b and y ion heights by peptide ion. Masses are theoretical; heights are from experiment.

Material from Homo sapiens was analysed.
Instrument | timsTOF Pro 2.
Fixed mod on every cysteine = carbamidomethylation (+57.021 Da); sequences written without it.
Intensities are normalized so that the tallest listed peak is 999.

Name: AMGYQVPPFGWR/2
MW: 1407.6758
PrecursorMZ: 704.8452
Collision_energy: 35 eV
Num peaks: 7
418.220 458 y3
662.341 416 y5
759.394 500 y6
858.462 500 y7
986.521 916 y8
1206.605 416 y10
1234.571 999 b11

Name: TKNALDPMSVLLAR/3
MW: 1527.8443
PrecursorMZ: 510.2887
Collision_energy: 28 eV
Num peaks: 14
246.156 102 y2
344.193 190 b3
359.240 278 y3
415.230 166 b4
443.763 199 y8++
472.324 361 y4
528.314 305 b5
571.393 176 y5
643.341 240 b6
658.425 999 y6
740.394 55 b7
789.465 130 y7
958.466 46 b9
1057.535 46 b10

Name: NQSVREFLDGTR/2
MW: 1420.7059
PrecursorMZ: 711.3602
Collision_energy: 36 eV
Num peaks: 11
243.109 256 b2
330.141 743 b3
333.188 929 y3
448.215 546 y4
561.299 360 y5
585.310 290 b5
708.367 395 y6
837.410 116 y7
974.505 267 b8
1089.532 999 b9
1146.554 128 b10

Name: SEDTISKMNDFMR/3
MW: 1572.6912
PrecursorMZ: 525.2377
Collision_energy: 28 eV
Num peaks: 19
217.082 730 b2
306.159 462 y2
332.109 258 b3
433.157 999 b4
453.228 634 y3
471.220 107 y7++
514.736 430 y8++
568.255 269 y4
571.278 838 y9++
621.802 290 y10++
633.273 451 b6
679.316 945 y11++
682.298 988 y5
743.837 290 y12++
813.338 451 y6
941.433 677 y7
1028.465 677 y8
1141.549 150 y9
1242.597 107 y10